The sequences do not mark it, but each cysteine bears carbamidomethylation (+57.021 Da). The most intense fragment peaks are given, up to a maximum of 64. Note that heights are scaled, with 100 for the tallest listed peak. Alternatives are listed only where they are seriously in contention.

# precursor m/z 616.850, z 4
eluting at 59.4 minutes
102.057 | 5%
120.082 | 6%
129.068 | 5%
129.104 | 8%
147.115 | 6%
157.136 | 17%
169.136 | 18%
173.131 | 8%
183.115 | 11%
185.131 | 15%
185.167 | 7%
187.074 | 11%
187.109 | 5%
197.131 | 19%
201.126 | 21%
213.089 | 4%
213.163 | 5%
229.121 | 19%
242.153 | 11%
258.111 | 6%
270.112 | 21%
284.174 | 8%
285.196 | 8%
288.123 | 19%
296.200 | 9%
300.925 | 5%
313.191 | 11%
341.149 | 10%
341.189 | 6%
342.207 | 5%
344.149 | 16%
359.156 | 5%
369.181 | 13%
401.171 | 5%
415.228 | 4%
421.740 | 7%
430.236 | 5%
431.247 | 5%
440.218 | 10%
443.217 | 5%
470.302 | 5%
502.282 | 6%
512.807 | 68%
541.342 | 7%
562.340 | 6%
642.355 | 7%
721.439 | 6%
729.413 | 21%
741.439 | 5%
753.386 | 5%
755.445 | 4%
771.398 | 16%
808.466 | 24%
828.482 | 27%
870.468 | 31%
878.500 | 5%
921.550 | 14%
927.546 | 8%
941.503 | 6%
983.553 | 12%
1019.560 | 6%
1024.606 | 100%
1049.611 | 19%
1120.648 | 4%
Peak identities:
147.115 y1
284.174 y2
431.247 y3
502.282 y4
729.413 y6
828.482 y7
927.546 y8
1024.606 y9
512.807 y9^2
342.207 y9^3
562.340 y10^2
229.121 b2
344.149 b3
443.217 b4
642.355 b6
771.398 b7
870.468 b8
983.553 b9
129.104 y1-H2O
753.386 b7-H2O
201.126 a2
129.068 internal AG
169.136 internal VP-CO
185.167 internal VL-CO
187.074 internal GE
197.131 internal VP
213.163 internal VL
258.111 internal AGE
270.112 internal GET-H2O
288.123 internal GET
296.200 internal VPV
401.171 internal DDVA
470.302 internal KEVL
102.057 E immonium
120.082 F immonium
What it could be:
* LDDVAKEVLAGETVPVVLNAFHK (confident)
Monoisotopic mass: 2463.3373 Da
Cleavages seen: 16 of 22
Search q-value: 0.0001
Species: Carnobacterium maltaromaticum
Observed mass: 2463.371 Da
Likely interfering peptide: LAGALSSFLNIK (2+, m/z 617.37): b2 185.131, b3 242.153, b4 313.191, y7 808.466, y8 921.550, y10 1049.611, y11 1120.648

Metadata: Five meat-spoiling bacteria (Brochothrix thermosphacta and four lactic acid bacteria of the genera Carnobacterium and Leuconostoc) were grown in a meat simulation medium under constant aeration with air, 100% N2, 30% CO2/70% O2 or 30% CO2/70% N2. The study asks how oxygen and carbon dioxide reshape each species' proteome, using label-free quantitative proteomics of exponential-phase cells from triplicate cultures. Peptides were produced with trypsin as the protease. The fragmentation method was HCD, and the measurements were made on Q Exactive HF-X.